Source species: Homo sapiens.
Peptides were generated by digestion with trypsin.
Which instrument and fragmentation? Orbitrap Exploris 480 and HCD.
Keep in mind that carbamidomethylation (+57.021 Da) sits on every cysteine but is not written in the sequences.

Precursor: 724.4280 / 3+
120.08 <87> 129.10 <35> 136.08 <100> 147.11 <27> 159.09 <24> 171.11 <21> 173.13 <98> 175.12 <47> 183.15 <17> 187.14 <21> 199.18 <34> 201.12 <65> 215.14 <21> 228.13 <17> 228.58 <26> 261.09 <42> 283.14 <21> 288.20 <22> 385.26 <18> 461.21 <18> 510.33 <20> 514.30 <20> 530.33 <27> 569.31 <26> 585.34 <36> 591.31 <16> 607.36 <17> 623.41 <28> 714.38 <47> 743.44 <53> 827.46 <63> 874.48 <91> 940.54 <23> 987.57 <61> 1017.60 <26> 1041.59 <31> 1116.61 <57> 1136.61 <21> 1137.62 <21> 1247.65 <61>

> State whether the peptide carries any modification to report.
Nope.

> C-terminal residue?
Arginine (R)

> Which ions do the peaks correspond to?
175.12,y1
183.15,a2
288.20,y2
385.26,y3
510.33,b5
514.30,y4
585.34,y5
623.41,b6
714.38,y6
827.46,y7
940.54,y8
1017.60,b10
1041.59,y9

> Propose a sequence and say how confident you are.
1) IPVTVLPPEAITILEAEPIR: 0.99

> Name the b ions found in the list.
b5, b6 and b10.

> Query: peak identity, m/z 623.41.
The ion at m/z 623.41 is b6, corresponding to the first 6 residues (IPVTVL), charge 1+.

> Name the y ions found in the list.
y1, y2, y3, y4, y5, y6, y7, y8 and y9.

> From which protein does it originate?
Meiotic recombination protein REC8 homolog (REC8, O95072), residues 184 to 203.